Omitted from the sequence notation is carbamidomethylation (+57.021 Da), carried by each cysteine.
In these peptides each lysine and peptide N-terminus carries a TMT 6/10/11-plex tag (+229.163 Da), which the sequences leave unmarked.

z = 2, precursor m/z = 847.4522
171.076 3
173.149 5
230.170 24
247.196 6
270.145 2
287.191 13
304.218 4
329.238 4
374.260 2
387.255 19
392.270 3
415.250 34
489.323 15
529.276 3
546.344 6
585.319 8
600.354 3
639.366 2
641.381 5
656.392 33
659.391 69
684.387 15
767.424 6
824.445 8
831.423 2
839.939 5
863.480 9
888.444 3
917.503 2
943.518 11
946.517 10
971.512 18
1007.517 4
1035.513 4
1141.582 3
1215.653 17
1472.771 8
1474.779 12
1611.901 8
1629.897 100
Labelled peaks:
230.170 → whole tag
270.145 → internal-P[Oxidation]GV
287.191 → b_1
387.255 → a_2
415.250 → b_2
489.323 → y_2
546.344 → y_3
585.319 → b_4
641.381 → y_4-H2O
656.392 → a_5
659.391 → y_4
684.387 → b_5
767.424 → b_6-CH4SO
824.445 → b_7-CH4SO
831.423 → b_6
863.480 → y_6
888.444 → b_7
946.517 → y_7-CH4SO
971.512 → b_8-CH4SO
1007.517 → a_8
1035.513 → b_8
1141.582 → b_10-CH4SO
1215.653 → y_10-CH4SO
Candidate: GQP[Oxidation]GVM[Oxidation]GFP[Oxidation]GP[Oxidation]K (prob. 75%) or something unlisted (prob. 25%)

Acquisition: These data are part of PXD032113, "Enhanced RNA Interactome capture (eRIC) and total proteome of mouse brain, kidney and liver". Organism of origin: Mus musculus. Ex vivo enhanced RNA interactome capture (eRIC) was used to define the RNA-bound proteomes of mouse brain, kidney and liver, comparing UV-crosslinked organ cryosections with non-crosslinked controls and with the total proteome input. The sample: strain: C57BL/6J; genotype: wild type. Protease used: trypsin. Spectra were acquired on Orbitrap Fusion Lumos.